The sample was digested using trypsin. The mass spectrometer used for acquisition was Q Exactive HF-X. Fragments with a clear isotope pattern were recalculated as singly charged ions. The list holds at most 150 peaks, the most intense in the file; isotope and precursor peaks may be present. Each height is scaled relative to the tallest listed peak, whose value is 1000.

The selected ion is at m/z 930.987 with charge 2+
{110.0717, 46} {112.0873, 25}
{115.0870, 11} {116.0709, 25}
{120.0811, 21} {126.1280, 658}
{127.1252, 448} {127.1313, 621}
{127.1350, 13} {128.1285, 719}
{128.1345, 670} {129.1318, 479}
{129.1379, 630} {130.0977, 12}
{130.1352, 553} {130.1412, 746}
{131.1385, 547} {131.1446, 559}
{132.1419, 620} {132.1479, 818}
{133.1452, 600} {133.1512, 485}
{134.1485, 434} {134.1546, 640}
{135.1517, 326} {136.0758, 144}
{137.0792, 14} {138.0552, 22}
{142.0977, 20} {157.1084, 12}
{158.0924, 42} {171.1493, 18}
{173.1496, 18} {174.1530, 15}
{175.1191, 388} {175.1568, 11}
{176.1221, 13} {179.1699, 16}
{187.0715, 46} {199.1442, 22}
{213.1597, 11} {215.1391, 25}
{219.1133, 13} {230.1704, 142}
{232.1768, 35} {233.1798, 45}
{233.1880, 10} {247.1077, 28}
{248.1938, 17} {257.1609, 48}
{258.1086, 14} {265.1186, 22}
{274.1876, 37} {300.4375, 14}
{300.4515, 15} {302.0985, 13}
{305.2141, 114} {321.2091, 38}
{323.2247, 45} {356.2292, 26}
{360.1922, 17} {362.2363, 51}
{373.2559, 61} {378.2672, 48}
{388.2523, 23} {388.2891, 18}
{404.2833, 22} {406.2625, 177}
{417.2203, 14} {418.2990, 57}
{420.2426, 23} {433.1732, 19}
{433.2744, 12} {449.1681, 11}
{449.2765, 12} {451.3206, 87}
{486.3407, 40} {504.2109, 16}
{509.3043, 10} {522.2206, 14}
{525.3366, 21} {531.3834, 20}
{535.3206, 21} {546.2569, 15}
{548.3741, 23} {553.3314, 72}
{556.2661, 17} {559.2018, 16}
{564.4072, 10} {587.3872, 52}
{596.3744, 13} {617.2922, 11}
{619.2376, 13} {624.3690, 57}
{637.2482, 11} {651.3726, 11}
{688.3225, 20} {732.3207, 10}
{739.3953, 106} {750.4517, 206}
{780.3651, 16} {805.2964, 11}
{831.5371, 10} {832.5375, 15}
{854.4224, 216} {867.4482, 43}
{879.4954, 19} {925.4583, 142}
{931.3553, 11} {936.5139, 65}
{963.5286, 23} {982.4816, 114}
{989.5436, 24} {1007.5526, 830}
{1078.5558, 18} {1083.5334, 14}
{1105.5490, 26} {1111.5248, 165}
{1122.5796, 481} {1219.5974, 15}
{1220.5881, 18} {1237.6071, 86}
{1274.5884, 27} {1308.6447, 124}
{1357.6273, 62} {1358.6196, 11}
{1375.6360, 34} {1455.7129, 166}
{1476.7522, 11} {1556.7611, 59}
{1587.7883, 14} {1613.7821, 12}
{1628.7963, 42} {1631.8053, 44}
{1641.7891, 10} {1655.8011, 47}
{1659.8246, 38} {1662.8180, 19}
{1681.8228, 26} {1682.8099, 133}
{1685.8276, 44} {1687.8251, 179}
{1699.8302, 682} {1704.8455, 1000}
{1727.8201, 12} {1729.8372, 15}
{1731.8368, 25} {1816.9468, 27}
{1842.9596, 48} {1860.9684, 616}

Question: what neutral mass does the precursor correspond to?
Neutral mass = 2 × (m/z − 1.00728) = 1859.959 Da.

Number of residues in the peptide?
Residues: 14.

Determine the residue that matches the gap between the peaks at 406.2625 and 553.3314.
Observed 147.0689, residue mass 147.0684, matched to phenylalanine (F).

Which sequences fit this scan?
1. [TMTpro]-TFADDAGEYTIVVR, 99%

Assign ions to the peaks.
* 112.0873 = Imm-R-NH3
* 120.0811 = Imm-F
* 126.1280 = reporter ion
* 127.1252 = reporter ion
* 127.1313 = reporter ion
* 127.1350 = reporter ion
* 128.1285 = reporter ion
* 128.1345 = reporter ion
* 129.1318 = reporter ion
* 129.1379 = reporter ion
* 130.1352 = reporter ion
* 130.1412 = reporter ion
* 131.1385 = reporter ion
* 131.1446 = reporter ion
* 132.1419 = reporter ion
* 132.1479 = reporter ion
* 133.1452 = reporter ion
* 133.1512 = reporter ion
* 134.1485 = reporter ion
* 134.1546 = reporter ion
* 135.1517 = reporter ion
* 136.0758 = Imm-Y
* 137.0792 = Imm-Y M+1
* 157.1084 = y1-H2O
* 158.0924 = y1-NH3
* 171.1493 = int(VV-CO)
* 175.1191 = y1
* 176.1221 = y1 M+1
* 187.0715 = int(AD)
* 199.1442 = int(VV)
* 213.1597 = int(IV)
* 215.1391 = int(TI)
* 219.1133 = int(FA)
* 247.1077 = int(YT-H2O)
* 257.1609 = y2-NH3
* 258.1086 = int(AGE)
* 265.1186 = int(YT)
* 274.1876 = y2
* 302.0985 = int(ADD)
* 305.2141 = cleaved tag
* 356.2292 = y3-NH3
* 373.2559 = y3
* 378.2672 = a1
* 406.2625 = b1
* 449.1681 = int(FADD)
* 486.3407 = y4
* 525.3366 = a2
* 535.3206 = b2-H2O
* 553.3314 = b2
* 587.3872 = y5
* 596.3744 = a3
* 624.3690 = b3
* 739.3953 = b4
* 750.4517 = y6
* 854.4224 = b5
* 879.4954 = y7
* 925.4583 = b6
* 936.5139 = y8
* 982.4816 = b7
* 989.5436 = y9-H2O
* 1007.5526 = y9
* 1083.5334 = a8
* 1105.5490 = y10-NH3
* 1111.5248 = b8
* 1122.5796 = y10
* 1219.5974 = y11-H2O
* 1220.5881 = y11-NH3
* 1237.6071 = y11
* 1274.5884 = b9
* 1308.6447 = y12
* 1357.6273 = b10-H2O
* 1358.6196 = b10-H2O M+1
* 1375.6360 = b10
* 1455.7129 = y13
* 1587.7883 = b12
* 1860.9684 = prec

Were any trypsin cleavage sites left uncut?
No missed sites.

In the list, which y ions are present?
y1, y2, y3, y4, y5, y6, y7, y8, y9, y10, y11, y12 and y13.

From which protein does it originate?
Titin (TTN, Q8WZ42), residues 1146 to 1159.